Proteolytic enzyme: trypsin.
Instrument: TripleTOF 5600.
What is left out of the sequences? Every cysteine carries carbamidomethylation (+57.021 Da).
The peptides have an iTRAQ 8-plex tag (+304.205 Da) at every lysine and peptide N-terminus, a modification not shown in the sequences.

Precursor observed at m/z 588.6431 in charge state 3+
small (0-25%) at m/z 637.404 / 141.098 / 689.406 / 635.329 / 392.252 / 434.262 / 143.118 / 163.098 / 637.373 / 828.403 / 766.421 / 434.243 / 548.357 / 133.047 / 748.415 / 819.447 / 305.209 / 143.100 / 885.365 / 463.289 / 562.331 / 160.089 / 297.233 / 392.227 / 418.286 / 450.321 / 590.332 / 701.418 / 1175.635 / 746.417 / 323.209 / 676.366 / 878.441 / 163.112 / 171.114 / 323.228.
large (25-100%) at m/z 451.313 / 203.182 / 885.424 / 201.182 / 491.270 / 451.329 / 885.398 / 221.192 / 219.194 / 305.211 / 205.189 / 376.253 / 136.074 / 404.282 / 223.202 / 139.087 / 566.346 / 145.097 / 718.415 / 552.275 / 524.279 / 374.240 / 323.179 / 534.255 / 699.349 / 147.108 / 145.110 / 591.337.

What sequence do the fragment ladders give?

The neutral mass calculated from the precursor m/z 588.6431 and charge 3+ is 1762.907 Da.

y series, C-terminal end first, starting from the mass of water plus a proton (19.018):
y1 451.313: +432.295 = K(+304.21)
y2 566.346: +115.033 = D
y3 637.373: +71.027 = A
y4 766.421: +129.048 = E
Interval from the last y ion to the full peptide (MH+): 997.49 = a stretch of undetermined residues

b ions read from the N-terminal end; the starting point is a proton (1.007):
b1 392.252: +391.245 = S with the terminal +304.21
b2 552.275: +160.023 = C(+57.02)
b3 699.349: +147.074 = F
b5 885.398: +186.049 = maybe A + D, or E + G; order not shown

Between the cleavages of b 885.398 and y 766.421, by the precursor mass: 113.10 = L/I

What the steps support is SCF[186.049 Da]LEADK; they leave the rest open. Each L may be isoleucine.

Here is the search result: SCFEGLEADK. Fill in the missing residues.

The gap of 186.049 is EG, calculated 186.064.
Calculated mass 1762.902 Da; observed 1762.907 Da.

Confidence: near certain
Matched peaks: y1 (451.31); b5 (885.40); tag ion (305.21); y2 (566.35); b2 (552.28); a2 (524.28); b2-H2O (534.26); b3 (699.35); b1 (392.25); y3 (637.37); y4 (766.42); y4-H2O (748.42)